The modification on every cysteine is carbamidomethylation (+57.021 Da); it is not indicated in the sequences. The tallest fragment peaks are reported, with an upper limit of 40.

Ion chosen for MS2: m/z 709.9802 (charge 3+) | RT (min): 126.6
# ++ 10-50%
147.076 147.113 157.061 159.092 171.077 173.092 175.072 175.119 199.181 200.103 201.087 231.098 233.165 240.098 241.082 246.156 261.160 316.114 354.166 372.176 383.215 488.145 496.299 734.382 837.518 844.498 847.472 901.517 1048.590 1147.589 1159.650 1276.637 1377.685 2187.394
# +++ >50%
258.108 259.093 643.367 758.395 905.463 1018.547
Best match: SSTAEDCTEELFDFLHAR (0.99)
Formula: C90H134N24O34S
Backbone bonds with an ion: 12 of 17
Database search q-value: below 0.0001
Protein match: Cytochrome b-c1 complex subunit 6 (uqcrh, A0A8P4FZV8)
Position in protein: 63-80
Order not fixed by the main ion series: T3-C7
Peak assignments:
- 175.119: y1
- 246.156: y2
- 383.215: y3
- 496.299: y4
- 643.367: y5
- 758.395: y6
- 905.463: y7
- 1018.547: y8
- 1147.589: y9
- 1276.637: y10
- 1377.685: y11
- 175.072: b2
- 157.061: b2-H2O
- 258.108: b3-H2O
- 147.076: a2
- 173.092: internal-TA
- 201.087: internal-AE
- 231.098: internal-TE
- 233.165: internal-LF-CO
- 241.082: internal-EE-H2O
- 259.093: internal-EE
- 261.160: internal-LF
- 316.114: internal-AED
- 354.166: internal-EEL-H2O
- 372.176: internal-EEL

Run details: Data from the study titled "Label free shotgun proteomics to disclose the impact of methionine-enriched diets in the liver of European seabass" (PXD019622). Sample: Dicentrarchus labrax. Sample conditions: material: liver; time: 85 days of feeding. The protease used was trypsin. These spectra were measured on Q Exactive.